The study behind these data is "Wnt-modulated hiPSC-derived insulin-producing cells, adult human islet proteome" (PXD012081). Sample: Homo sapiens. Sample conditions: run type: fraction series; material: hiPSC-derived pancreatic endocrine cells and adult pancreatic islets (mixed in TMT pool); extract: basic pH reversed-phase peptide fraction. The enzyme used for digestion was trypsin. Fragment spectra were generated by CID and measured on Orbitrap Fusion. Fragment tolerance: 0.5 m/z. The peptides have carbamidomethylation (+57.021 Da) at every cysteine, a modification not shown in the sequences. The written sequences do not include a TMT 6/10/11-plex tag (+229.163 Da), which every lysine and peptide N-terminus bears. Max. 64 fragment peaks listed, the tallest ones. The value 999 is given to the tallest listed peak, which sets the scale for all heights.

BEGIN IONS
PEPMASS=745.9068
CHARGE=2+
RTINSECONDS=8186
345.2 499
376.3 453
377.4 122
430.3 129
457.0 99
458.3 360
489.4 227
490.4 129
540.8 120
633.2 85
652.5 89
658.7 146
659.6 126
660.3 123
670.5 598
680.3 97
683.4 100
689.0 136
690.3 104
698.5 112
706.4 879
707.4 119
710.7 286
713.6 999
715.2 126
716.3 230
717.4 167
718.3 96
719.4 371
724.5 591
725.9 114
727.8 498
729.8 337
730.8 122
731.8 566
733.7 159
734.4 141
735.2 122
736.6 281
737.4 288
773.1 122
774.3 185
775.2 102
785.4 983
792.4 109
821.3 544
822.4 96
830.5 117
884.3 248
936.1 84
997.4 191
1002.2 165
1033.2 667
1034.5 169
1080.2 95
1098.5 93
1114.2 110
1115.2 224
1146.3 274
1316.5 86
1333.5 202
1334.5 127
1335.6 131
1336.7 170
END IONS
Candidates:
  DLPDDVITFAR (0.99)
PTMs: only the fixed ones
Chemical formula: C64[13C]4H108N15[15N]O21
Cleavages seen: 8 of 10
Source protein: Semaphorin-3A (SEMA3A, Q14563)
Protein positions: 394-404
Organism: Homo sapiens
Peak labels: b5 at 785.4, y6 at 706.4, y9 at 1033.2, b4 at 670.5, y7 at 821.3, b1 at 345.2, b2 at 458.3, b6 at 884.3, b7 at 997.4, a2 at 430.3, y6 M+1 at 707.4, y7 M+1 at 822.4, b8 at 1098.5, b10 at 1316.5